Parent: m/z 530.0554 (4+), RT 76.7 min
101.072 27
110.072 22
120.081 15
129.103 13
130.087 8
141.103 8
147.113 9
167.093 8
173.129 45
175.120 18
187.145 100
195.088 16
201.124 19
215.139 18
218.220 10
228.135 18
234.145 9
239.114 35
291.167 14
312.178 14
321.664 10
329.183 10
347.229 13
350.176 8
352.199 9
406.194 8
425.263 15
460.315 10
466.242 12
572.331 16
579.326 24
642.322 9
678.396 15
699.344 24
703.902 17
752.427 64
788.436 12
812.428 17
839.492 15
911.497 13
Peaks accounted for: Imm-Q (101.072), Imm-H (110.072), Imm-F (120.081), internal LS-CO (173.129), y1 (175.120), a2 (187.145), internal LS (201.124), b2 (215.139), y2 (312.178), internal SLQ (329.183), y3 (425.263), y4 (572.331), y11^2 (703.902), y12^2 (752.427), y7 (839.492)
ID: TLSLQAPPVK[+114.0429]EGPLFIHR
Confidence: 0.90
Modifications: a diglycine remnant of ubiquitin on K10; Precursor error: +6.2 ppm; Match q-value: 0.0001; Measured neutral mass: 2116.192 Da; Residues the ladder does not order: T1-L2, S3-A6, P8-E11, G12-L14

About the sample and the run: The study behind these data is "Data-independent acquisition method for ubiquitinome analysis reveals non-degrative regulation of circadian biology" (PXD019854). Sample: Homo sapiens. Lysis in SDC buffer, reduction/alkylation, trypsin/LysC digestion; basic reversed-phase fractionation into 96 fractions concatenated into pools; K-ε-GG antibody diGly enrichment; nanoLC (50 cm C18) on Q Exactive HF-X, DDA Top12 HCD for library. Conditions of this sample: strain: U2OS; material: cells; treatment: MG132 (proteasome inhibitor); dose: 10 µM; time: 4 h; medium: DMEM with 10% fetal bovine serum; extract: diGly (K-ε-GG) antibody enrichment; fraction: pool P2. Cleaved with trypsin. Peptide fragmentation: HCD.